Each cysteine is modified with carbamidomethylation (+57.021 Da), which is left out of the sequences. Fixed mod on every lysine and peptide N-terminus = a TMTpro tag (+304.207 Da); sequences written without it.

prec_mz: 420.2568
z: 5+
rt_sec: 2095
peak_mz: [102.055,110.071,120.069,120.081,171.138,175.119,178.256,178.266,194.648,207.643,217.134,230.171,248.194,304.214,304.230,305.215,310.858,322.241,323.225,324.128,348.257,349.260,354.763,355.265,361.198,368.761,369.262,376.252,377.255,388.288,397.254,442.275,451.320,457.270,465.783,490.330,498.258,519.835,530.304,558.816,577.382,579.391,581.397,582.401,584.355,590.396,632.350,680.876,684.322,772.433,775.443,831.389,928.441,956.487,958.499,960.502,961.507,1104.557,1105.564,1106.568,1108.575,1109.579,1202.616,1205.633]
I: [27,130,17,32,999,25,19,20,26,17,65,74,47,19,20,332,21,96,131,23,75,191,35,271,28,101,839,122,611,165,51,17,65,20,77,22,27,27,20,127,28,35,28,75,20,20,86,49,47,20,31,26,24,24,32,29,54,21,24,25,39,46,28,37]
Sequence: KPFGEHWRK
Match confidence: 0.99
Not ruled out: none
Error: +0.5 ppm
Share of listed intensity explained: 34%
Backbone bonds with an ion: 8 of 8
From protein: Succinate dehydrogenase [ubiquinone] flavoprotein subunit, mitochondrial (Sdha, Q8K2B3)
Residues: 616-624
Protein's organism: Mus musculus
Measured neutral mass: 2096.248 Da
Fragment ions: b1 2+ at 369.262, intact tag at 305.215, Imm-H at 110.071, y6 2+ at 558.816, y7 2+ at 632.350, y4 2+ at 465.783, y1 at 451.320, y3 2+ at 397.254, y8 2+ at 680.876, Imm-F at 120.081, Imm-E at 102.055, b4 2+ at 519.835, GEH internal at 324.128, y4 3+ at 310.858, y2-NH3 at 590.396, y5 2+ at 530.304, y4-NH3 2+ at 457.270, b5 2+ at 584.355, y2 2+ at 304.214

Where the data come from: The biological material was derived from Mus musculus. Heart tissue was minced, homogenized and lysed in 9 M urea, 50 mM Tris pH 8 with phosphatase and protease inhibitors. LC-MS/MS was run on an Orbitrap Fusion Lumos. Sample details: material: heart. The peptides result from digestion with trypsin. Mass spectrometer Orbitrap Fusion Lumos, fragmentation HCD.